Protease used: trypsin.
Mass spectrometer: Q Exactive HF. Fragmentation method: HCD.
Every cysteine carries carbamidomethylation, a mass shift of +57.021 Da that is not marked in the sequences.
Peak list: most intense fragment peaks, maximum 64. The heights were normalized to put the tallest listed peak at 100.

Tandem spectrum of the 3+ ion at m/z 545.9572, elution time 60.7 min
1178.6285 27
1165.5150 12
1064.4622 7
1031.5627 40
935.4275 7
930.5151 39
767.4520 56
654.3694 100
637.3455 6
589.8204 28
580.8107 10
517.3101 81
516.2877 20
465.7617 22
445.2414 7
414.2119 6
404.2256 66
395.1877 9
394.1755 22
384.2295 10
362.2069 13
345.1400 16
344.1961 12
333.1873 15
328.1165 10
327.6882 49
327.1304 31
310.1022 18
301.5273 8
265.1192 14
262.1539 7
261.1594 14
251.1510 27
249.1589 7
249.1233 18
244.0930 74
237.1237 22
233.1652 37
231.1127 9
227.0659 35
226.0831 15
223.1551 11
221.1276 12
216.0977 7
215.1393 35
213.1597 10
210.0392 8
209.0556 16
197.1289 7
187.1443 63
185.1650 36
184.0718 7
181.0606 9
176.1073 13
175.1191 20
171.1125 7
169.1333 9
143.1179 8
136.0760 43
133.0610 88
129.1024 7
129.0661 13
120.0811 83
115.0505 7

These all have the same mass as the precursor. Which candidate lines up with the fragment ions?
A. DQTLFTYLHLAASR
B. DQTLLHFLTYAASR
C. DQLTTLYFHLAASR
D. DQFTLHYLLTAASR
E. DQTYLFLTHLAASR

Choose A, DQTLFTYLHLAASR.

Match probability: 99%
Annotated peaks: 120.0811 is imm F, 136.0760 is imm Y, 175.1191 is y1, 187.1443 is int TL-CO, 197.1289 is int TL-H2O, 215.1393 is int TL, 216.0977 is a2, 221.1276 is int FT-CO, 223.1551 is int LH-CO, 226.0831 is b2-H2O, 227.0659 is b2-NH3, 231.1127 is int FT-H2O, 233.1652 is int LF-CO, 237.1237 is int TY-CO, 244.0930 is b2, 249.1233 is int FT, 251.1510 is int LH, 261.1594 is int LF, 262.1539 is y2, 265.1192 is int TY, 327.1304 is b3-H2O, 327.6882 is y6^2, 328.1165 is b3-NH3, 333.1873 is y3, 344.1961 is int TLF-H2O, 345.1400 is b3, 362.2069 is int TLF, 384.2295 is y7^2, 404.2256 is y4, 414.2119 is int YLH, 465.7617 is y8^2, 516.2877 is y9^2, 517.3101 is y5, 580.8107 is y10-H2O^2, 589.8204 is y10^2, 637.3455 is y6-NH3, 654.3694 is y6, 767.4520 is y7, 930.5151 is y8, 1031.5627 is y9, 1178.6285 is y10